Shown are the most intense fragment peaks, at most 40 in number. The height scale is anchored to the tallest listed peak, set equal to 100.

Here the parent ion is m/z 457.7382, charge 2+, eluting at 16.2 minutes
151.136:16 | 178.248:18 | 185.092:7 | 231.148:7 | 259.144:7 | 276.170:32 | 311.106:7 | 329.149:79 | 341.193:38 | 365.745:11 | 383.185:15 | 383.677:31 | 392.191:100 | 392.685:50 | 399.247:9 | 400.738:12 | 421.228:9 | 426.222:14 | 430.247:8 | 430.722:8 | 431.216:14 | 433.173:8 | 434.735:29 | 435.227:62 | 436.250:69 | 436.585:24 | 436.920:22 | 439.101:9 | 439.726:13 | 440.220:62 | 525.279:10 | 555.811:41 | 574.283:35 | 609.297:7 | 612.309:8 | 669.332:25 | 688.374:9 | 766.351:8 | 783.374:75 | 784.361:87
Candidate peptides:
1. SPRPSSGNI - 0.99
Mods: none
Mass error: +0.1 ppm
Intensity explained: 32%
Backbone bonds with an ion: 6 of 8
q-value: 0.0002
Order not shown by the fragments: S1-P2, P4-S5
Annotated peaks:
- 574.283: y6
- 185.092: b2
- 341.193: b3
- 525.279: b5
- 612.309: b6
- 669.332: b7
- 783.374: b8
- 392.191: b8^2+
- 766.351: b8-NH3
- 383.185: b8-H2O^2+
- 383.677: b8-NH3^2+

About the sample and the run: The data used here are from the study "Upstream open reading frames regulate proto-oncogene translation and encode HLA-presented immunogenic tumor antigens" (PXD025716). Material from Homo sapiens was analysed. HLA class I immunoaffinity purification with pan-HLA antibody W6/32 from CD34-enriched progenitor cells; peptides separated on 25 cm PepMap nano-LC column, 90 min gradient, Orbitrap Fusion Lumos, data-dependent top-speed CID, m/z 400–650. Sample conditions: material: CD34-enriched hematopoietic progenitor cells from mobilized blood; clinical group: benign (no hematological malignancy); extract: HLA class I peptides (W6/32 immunoaffinity); method: nano-LC-MS/MS, Orbitrap Fusion Lumos, CID, positive. These are peptides measured without any protease digest. Fragmented by CID.